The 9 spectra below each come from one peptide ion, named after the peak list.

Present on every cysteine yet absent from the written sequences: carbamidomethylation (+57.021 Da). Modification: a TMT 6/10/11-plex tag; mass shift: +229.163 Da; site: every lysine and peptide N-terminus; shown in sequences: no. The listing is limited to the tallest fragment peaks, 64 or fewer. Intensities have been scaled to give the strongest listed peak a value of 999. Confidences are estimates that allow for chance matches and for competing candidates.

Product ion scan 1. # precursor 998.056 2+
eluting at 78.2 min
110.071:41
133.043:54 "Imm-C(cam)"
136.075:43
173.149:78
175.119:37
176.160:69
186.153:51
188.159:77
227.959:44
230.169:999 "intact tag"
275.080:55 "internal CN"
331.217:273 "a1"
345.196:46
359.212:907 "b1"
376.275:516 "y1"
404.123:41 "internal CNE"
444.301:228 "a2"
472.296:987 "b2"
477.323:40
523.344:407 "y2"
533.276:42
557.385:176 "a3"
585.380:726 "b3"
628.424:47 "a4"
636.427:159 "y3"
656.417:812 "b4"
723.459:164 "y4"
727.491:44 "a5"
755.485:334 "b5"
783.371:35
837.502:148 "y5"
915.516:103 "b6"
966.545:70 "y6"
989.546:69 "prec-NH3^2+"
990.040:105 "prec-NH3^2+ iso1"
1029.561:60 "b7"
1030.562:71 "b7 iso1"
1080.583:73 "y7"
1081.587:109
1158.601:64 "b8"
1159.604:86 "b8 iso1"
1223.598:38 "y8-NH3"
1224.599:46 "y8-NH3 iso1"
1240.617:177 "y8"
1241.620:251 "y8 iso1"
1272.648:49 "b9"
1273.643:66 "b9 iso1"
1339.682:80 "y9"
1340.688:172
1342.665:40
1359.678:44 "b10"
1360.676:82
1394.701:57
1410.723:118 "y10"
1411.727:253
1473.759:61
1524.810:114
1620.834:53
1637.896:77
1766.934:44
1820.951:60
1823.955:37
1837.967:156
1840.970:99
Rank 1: ELIAVCNENSLFK
Chance of being right: 99%
Modified residues: only the fixed ones | Formula: C83[13C]8H149N19[15N]2O26S | Calculated mass: 1994.0912 Da | Cleavages seen: 12 of 12 | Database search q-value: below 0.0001

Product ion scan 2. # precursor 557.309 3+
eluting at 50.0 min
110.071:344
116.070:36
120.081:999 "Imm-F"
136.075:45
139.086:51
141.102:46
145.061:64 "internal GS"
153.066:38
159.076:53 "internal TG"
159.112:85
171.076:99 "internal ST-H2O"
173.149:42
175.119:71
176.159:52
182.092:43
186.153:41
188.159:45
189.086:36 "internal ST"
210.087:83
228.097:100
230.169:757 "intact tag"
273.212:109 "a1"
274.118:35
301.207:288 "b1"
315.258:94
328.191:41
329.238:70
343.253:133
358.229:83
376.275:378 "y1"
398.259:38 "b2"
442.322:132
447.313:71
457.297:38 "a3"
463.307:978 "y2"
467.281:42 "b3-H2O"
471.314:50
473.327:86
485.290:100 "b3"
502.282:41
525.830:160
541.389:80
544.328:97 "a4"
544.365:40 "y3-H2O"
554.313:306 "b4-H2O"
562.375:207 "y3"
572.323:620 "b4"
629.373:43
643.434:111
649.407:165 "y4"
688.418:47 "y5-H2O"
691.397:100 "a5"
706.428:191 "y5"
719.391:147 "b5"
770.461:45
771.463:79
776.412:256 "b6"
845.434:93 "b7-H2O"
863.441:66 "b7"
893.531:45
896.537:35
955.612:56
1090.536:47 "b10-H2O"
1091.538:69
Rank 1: APSSFGSTGSVSK
Chance of being right: 99%
Modified residues: only the fixed ones | Formula: C67[13C]8H122N16[15N]2O24 | Calculated mass: 1668.9088 Da | Cleavages seen: 12 of 12 | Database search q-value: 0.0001

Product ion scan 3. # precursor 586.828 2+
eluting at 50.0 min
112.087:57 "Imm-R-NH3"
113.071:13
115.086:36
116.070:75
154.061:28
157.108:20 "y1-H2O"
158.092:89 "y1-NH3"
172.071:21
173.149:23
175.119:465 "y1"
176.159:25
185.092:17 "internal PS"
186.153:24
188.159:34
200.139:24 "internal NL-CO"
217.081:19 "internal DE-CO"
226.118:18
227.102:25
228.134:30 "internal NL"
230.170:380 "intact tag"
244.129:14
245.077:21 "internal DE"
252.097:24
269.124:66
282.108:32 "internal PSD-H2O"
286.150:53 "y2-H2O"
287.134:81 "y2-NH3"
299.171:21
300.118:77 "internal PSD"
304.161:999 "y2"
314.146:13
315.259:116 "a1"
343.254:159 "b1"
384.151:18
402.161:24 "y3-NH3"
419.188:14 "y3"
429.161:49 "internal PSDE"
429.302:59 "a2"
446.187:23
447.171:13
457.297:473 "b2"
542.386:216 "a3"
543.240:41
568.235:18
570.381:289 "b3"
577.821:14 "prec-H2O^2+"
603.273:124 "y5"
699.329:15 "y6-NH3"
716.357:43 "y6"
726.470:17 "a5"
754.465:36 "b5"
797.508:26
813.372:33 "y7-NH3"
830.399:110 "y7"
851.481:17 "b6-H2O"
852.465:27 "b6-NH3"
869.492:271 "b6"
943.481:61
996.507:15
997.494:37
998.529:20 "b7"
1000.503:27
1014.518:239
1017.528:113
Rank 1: LNLPSDER
Chance of being right: 99%
Modified residues: only the fixed ones | Formula: C47[13C]4H86N13[15N]O17 | Calculated mass: 1171.6400 Da | Cleavages seen: 6 of 7 | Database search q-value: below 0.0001

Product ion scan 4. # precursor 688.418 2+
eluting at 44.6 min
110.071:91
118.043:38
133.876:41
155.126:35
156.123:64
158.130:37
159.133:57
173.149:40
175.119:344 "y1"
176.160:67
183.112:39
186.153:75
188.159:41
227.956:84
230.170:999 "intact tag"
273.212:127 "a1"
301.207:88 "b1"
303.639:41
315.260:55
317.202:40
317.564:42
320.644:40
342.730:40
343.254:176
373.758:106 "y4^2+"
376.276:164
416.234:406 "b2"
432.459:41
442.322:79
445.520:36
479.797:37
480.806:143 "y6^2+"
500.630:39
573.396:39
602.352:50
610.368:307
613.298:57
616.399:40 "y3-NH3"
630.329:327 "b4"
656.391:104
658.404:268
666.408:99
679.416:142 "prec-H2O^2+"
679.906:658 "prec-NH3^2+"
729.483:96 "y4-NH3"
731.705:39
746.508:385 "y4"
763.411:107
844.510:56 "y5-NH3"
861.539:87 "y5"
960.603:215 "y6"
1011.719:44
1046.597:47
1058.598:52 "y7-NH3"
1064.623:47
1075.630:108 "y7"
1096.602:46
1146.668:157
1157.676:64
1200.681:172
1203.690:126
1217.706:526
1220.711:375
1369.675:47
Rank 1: ADVDLTKR
Chance of being right: 95%
Modified residues: only the fixed ones | Formula: C54[13C]8H108N14[15N]2O18 | Calculated mass: 1374.8237 Da | Cleavages seen: 5 of 7 | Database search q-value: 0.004

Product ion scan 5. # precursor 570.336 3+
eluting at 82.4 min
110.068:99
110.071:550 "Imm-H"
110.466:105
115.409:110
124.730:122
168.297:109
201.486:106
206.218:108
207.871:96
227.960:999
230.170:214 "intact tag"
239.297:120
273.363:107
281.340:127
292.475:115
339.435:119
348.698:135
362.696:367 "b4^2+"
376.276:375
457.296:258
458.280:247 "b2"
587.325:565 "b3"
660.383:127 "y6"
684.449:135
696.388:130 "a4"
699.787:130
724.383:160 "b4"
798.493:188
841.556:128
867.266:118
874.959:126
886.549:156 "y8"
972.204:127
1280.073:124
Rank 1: IDEHVILGALPFR
Chance of being right: 90%
Modified residues: only the fixed ones | Formula: C77[13C]4H130N19[15N]O20 | Calculated mass: 1707.9875 Da | Cleavages seen: 5 of 12 | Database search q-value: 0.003

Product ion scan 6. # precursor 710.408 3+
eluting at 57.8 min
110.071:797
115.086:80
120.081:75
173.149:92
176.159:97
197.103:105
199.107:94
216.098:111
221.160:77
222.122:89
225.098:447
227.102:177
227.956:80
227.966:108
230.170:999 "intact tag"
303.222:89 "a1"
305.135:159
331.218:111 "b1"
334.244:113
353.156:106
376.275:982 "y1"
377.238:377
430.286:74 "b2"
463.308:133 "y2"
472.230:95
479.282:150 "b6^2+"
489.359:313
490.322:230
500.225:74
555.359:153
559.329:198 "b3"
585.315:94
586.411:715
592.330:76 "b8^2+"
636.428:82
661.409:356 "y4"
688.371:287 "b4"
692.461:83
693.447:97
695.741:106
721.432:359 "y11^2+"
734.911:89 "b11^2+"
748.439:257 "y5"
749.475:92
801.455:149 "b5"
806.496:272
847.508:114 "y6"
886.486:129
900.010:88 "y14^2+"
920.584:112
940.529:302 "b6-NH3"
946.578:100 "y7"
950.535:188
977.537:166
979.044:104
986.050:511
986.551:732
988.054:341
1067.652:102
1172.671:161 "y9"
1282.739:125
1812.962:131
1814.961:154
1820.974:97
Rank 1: TVEELRPEVVSPTSK
Chance of being right: 90%
Modified residues: only the fixed ones | Formula: C88[13C]8H163N21[15N]2O30 | Calculated mass: 2128.2145 Da | Cleavages seen: 12 of 14 | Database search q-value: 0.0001

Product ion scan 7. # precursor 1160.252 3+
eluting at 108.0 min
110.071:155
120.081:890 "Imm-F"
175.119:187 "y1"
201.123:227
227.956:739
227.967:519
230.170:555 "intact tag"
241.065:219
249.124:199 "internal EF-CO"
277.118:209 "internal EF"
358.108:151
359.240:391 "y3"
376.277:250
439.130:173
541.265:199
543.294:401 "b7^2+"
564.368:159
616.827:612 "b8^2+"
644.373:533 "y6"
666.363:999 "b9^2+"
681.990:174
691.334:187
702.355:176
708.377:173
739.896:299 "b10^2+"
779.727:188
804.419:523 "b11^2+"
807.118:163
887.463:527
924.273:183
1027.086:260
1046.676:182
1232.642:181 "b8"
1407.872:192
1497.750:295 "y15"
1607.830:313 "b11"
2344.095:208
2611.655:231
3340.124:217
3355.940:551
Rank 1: REVENVEFVFEVMGSPGEGIDAVDLGDALR
Chance of being right: 90%
Modified residues: only the fixed ones | Formula: C149[13C]4H241N38[15N]O51S | Calculated mass: 3477.7289 Da | Cleavages seen: 9 of 29 | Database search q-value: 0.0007

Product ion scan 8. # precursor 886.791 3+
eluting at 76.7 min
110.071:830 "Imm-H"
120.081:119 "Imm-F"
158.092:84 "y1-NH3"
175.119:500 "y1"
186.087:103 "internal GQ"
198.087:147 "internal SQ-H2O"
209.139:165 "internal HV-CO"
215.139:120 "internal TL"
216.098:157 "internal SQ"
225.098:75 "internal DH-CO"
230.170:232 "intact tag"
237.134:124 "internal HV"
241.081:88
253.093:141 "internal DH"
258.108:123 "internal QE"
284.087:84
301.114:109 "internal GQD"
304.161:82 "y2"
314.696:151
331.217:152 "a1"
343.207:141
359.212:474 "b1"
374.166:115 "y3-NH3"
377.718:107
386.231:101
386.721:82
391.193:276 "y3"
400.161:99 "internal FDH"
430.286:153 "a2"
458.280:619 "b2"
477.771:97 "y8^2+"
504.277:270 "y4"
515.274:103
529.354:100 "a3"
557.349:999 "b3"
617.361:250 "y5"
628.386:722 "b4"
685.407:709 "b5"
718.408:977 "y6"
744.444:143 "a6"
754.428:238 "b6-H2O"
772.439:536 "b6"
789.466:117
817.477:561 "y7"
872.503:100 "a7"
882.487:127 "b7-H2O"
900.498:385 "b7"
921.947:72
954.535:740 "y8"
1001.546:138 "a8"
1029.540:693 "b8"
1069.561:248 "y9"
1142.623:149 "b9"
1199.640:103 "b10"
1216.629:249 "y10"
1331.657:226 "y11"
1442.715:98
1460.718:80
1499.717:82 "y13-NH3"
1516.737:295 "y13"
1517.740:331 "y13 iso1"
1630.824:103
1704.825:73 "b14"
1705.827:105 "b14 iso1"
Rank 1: EVVAGSQELGQDFDHVTLLSER
Chance of being right: 99%
Modified residues: only the fixed ones | Formula: C112[13C]4H185N30[15N]O40 | Calculated mass: 2657.3500 Da | Cleavages seen: 21 of 21 | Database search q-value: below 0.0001

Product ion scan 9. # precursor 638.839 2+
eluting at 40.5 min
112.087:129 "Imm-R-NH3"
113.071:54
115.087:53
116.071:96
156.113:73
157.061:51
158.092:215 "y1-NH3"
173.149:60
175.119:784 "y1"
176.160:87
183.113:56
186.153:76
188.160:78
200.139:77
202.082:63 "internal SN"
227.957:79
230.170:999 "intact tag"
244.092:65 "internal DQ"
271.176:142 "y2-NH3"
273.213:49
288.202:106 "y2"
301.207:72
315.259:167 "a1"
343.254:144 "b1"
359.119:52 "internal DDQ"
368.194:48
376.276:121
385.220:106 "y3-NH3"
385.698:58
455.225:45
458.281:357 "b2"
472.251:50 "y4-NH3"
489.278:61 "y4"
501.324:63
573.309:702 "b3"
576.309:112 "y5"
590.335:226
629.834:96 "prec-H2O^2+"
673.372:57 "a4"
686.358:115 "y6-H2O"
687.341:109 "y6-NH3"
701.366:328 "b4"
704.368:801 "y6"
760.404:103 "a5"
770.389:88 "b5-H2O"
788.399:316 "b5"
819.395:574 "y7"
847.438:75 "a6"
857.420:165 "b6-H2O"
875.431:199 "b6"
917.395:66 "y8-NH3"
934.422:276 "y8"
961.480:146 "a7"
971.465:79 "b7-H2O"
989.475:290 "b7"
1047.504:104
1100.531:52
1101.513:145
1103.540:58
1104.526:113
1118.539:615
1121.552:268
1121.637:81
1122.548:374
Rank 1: LDDQSSNLR
Chance of being right: 99%
Modified residues: only the fixed ones | Formula: C49[13C]4H90N15[15N]O20 | Calculated mass: 1275.6622 Da | Cleavages seen: 8 of 8 | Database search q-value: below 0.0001

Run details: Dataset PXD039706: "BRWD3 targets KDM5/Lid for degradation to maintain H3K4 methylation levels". The sample under study is from Drosophila melanogaster. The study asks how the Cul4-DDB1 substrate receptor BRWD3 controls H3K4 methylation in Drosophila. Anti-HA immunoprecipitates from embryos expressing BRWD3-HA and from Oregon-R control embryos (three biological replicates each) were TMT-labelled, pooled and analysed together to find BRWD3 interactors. Sample conditions: material: embryos; time: 18-24 h after egg laying; extract: anti-HA immunoprecipitation; mixed conditions: BRWD3-HA IP and Oregon-R control IP, 3 replicates each. Proteins were digested with trypsin. How were the spectra acquired? On Orbitrap Fusion, using HCD.